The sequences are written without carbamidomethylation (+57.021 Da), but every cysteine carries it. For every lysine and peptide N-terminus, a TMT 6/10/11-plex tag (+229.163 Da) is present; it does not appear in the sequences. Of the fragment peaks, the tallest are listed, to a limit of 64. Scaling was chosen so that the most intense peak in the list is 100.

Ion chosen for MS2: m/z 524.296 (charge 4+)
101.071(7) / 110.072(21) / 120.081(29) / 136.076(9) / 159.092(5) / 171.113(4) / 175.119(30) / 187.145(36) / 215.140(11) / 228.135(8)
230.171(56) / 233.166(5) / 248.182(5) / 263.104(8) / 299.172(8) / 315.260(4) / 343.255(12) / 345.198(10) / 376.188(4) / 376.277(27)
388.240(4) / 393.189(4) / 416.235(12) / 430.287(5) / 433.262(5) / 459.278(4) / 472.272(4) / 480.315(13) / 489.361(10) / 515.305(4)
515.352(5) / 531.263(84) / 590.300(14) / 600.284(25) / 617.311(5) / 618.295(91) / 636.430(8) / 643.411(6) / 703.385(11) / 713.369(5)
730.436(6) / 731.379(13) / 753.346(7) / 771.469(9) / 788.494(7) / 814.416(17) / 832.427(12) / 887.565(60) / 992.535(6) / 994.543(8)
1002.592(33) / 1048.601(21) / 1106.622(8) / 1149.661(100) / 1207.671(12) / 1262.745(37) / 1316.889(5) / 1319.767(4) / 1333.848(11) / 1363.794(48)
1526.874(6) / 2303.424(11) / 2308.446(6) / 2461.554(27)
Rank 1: DADSITLFDVQQKR
P(correct): 99%
Molecular formula: C86[13C]8H154N22[15N]2O29; Share of listed intensity explained: 73%; Backbone bonds with an ion: 11 of 13; Protein match: Coatomer subunit alpha (COPA, P53621); Stretches of unproven order: Q11-K13
Ions assigned: 101.071 -> Q immonium, 120.081 -> F immonium, 175.119 -> y1, 187.145 -> internal-IT-CO, 215.140 -> internal-IT, 228.135 -> internal-VQ, 230.171 -> intact tag, 263.104 -> internal-FD, 345.198 -> b1, 376.188 -> internal-LFD, 388.240 -> a2, 416.235 -> b2, 515.352 -> y2-NH3, 531.263 -> b3, 590.300 -> a4, 600.284 -> b4-H2O, 618.295 -> b4, 643.411 -> y3-NH3, 703.385 -> a5, 713.369 -> b5-H2O, 730.436 -> y10-NH3²⁺, 731.379 -> b5, 771.469 -> y4-NH3, 788.494 -> y4, 814.416 -> b6-H2O, 832.427 -> b6, 887.565 -> y5, 1002.592 -> y6, 1149.661 -> y7, 1262.745 -> y8, 1363.794 -> y9

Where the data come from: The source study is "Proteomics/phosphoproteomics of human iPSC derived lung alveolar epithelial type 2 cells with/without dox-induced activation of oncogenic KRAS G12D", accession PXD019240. Organism(s): Homo sapiens. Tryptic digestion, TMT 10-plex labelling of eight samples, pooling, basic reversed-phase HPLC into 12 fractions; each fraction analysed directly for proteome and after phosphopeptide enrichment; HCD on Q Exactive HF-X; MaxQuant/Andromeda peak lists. Recorded for this sample: strain: iPSC line with NKX2-1 GFP and SFTPC tdTomato reporters; material: iPSC-derived alveolar epithelial type 2 cells; genotype: doxycycline-inducible KRAS G12D in AAVS1; extract: whole proteome; tmt mix: doxycycline vs vehicle. Digested with trypsin. Instrument: Q Exactive HF-X. Fragments with a clear isotope pattern were recalculated as singly charged ions.